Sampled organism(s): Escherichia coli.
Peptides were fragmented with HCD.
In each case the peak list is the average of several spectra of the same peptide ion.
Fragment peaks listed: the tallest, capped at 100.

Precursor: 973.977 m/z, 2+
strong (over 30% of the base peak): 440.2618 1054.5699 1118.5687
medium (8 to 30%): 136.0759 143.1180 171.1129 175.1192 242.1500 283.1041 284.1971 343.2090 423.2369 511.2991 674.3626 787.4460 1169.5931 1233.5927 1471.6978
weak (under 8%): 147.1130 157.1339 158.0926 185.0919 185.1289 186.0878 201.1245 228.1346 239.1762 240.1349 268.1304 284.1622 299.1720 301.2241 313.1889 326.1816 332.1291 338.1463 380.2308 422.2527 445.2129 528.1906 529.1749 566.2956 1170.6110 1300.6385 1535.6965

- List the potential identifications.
  VALQGNMDPSM[Oxidation]LYAPPAR, 0.99

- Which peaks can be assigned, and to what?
  136.08 is Y immonium, 143.12 is a2, 157.13 is int. AL-CO, 158.09 is y1-NH3, 171.11 is b2, 175.12 is y1, 185.09 is int. PS, 185.13 is int. AL, 186.09 is int. QG, 242.15 is int. LQ, 284.20 is b3, 299.17 is int. LQG, 313.19 is int. ALQ, 326.18 is y3-NH3, 332.13 is int. PSM[Oxidation], 343.21 is y3, 422.25 is y4-H2O, 423.24 is y4-NH3, 440.26 is y4, 445.21 is int. PSM[Oxidation]L, 511.30 is y5, 566.30 is b6-NH3, 674.36 is y6, 787.45 is y7, 1054.57 is y10-CH4SO, 1118.57 is y10, 1169.59 is y11-CH4SO, 1170.61 is y11-CH4SO M+1, 1233.59 is y11, 1300.64 is y12-CH4SO, 1471.70 is y14-CH4SO, 1535.70 is y14

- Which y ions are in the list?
  y1, y3, y4, y5, y6, y7, y10, y11 and y14.

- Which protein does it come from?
  Uroporphyrinogen decarboxylase (hemE, P29680), residues 286 to 303.

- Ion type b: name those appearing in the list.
  b2 and b3.

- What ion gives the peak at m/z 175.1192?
  Assignment for m/z 175.1192: y1, i.e. the last residue (R), charge 1+.